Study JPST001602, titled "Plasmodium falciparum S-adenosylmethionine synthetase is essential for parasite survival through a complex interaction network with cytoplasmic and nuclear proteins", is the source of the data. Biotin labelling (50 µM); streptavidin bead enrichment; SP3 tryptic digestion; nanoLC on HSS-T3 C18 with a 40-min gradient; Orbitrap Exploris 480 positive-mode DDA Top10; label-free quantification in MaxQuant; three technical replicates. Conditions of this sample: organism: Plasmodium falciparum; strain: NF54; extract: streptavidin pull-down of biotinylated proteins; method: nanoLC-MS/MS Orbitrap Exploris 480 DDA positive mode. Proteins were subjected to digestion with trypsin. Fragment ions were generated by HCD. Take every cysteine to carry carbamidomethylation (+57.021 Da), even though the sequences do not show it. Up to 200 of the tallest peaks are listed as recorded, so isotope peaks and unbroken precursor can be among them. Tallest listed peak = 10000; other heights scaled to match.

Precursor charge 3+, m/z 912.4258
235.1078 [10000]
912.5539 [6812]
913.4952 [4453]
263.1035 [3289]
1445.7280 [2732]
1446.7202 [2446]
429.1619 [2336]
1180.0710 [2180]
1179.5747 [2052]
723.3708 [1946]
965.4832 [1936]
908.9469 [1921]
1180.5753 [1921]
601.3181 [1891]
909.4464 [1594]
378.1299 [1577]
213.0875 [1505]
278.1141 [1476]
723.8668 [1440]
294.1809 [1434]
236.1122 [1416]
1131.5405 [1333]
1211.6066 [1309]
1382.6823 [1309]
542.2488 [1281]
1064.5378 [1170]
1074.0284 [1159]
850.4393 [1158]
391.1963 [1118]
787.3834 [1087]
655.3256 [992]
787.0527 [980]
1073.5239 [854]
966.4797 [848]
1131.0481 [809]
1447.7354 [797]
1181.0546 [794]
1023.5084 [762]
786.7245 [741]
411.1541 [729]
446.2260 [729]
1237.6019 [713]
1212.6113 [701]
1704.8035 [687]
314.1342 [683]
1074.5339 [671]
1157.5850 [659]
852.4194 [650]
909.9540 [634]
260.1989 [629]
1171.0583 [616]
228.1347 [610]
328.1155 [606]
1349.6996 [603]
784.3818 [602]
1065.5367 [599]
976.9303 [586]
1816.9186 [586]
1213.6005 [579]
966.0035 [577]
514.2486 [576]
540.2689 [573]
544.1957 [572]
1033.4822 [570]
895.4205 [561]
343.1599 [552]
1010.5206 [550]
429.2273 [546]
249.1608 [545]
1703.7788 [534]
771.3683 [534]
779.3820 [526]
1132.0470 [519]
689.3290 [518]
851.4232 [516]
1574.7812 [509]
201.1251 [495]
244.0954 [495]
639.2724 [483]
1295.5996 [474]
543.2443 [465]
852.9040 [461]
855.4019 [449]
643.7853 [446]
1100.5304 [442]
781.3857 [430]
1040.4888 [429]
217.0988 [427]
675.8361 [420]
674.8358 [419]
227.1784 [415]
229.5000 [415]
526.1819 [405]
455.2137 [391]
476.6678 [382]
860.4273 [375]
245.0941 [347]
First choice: DFDPDTDILEEPHFVDSQNNIFK
Est. probability: 99%
Lower-ranked matches: -
Formula: C122H175N29O43
Theoretical neutral mass: 2734.2399 Da
Error: +5.7 ppm
Intensity explained: 58%
Precursor neutral mass: 2734.256 Da
Peak annotations: 235.1078 a2, 263.1035 b2, 1445.7280 y12, 1446.7202 y12 13C, 429.1619 int DPDT, 1180.0710 y20++ 13C, 1179.5747 y20++, 723.3708 y12++, 965.4832 y8, 908.9469 y15++, 1180.5753 y20++ 13C2, 909.4464 y15++ 13C, 378.1299 b3, 213.0875 int DP, 723.8668 y12++ 13C, 294.1809 y2, 236.1122 a2 13C, 1131.5405 y19++ 13C, 1211.6066 y10, 542.2488 int PDTDI, 1064.5378 y9, 1074.0284 y18++ 13C, 850.4393 y7, 1073.5239 y18++, 966.4797 y8 13C, 1131.0481 y19++, 1447.7354 y12 13C2, 1212.6113 y10 13C, 314.1342 int PDT, 1074.5339 y18++ 13C2, 852.4194 y14++, 909.9540 y15++ 13C2, 1171.0583 y20-NH3++, 228.1347 int NI, 328.1155 int DPD, 1065.5367 y9 13C, 1816.9186 y15, 1703.7788 y14, 779.3820 y13-NH3++, 1132.0470 y19++ 13C2, 1574.7812 y13, 674.8358 y11++, 245.0941 b2-H2O